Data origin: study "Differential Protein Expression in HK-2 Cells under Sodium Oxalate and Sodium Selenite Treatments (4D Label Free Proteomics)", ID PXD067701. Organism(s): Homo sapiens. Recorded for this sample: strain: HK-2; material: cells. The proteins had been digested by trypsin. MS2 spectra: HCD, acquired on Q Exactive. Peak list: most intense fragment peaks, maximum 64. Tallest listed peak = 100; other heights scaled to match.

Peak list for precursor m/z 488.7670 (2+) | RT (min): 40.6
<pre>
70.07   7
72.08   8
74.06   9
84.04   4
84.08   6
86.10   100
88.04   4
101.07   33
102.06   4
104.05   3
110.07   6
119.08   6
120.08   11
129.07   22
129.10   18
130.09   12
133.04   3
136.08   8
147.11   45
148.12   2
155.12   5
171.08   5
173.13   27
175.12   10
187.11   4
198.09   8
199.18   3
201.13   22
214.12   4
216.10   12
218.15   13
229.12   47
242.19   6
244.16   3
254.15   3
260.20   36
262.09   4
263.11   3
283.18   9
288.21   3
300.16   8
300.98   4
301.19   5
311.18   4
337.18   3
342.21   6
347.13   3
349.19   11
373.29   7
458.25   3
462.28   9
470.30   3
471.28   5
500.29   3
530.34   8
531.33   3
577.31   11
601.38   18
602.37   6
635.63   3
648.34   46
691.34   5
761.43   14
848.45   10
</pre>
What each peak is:
147.11 y1 +K
218.15 y2 +A
349.19 y3 +M
462.28 y4 +I
577.31 y5 +D
648.34 y6 +A
761.43 y7 +L
848.45 y8 +S
129.07 b2 +GA
216.10 b3 +S
129.10 y1-H2O
130.09 y1-NH3
201.13 y2-NH3
198.09 b3-H2O
311.18 b4-H2O
101.07 a2
229.12 DI internal
300.16 LAD internal
84.08 immonium K-NH3
86.10 immonium L/I
88.04 immonium D
104.05 immonium M
Hits:
  GASLADIMAK | 0.99
Elemental formula: C41H73N11O14S
Calculated mass: 975.5059 Da
Matched intensity: 62%
Bond coverage: 8 of 9
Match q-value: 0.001
Protein: Large ribosomal subunit protein eL24 (RPL24, P83731)
Position in protein: 84-93
Neutral mass: 975.519 Da
Cleavage: one end was not made by the enzyme
Order not fixed by the main ion series: G1-A2